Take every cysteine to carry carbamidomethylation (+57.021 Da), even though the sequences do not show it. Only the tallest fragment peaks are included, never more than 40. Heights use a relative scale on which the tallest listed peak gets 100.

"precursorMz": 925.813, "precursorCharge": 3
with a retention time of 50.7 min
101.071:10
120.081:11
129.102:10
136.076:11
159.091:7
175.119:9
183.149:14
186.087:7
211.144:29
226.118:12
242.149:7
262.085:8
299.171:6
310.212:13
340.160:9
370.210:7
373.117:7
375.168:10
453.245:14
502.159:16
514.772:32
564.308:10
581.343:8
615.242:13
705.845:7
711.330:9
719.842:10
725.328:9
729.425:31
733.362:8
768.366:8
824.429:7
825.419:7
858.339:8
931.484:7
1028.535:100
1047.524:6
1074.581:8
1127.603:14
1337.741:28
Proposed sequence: CPDELGWKPQNLPIVPSDGPISTVR
Conf.: good
Chemical formula: C123H195N33O38S; Share of listed intensity explained: 75%; Bonds covered: 11 of 24; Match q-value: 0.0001; Residues the ladder does not order: C1-D3, G6-W7, K8-L12, S17-D18, G19-V24
Marked peaks:
1028.535	y10
514.772	y10++
729.425	y7
211.144	int LP
1337.741	y13
502.159	b4
183.149	int LP-CO
453.245	int PQNL
1127.603	y11
615.242	b5
310.212	int PIV
226.118	int PQ
564.308	y11++
101.071	Q immonium
719.842	b12++
175.119	y1
340.160	int PQN
711.330	b12-NH3++
858.339	b7
768.366	b13++
373.117	b3
159.091	W immonium
931.484	y9

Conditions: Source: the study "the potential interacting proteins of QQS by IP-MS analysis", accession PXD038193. The sample derives from Arabidopsis thaliana. Sample conditions: material: anthers; time: flower stage 12-15; genotype: QQS overexpression (35S:QQS-Flag); extract: anti-FLAG immunoprecipitation. The digesting enzyme was trypsin. Instrument = LTQ; fragmentation = HCD.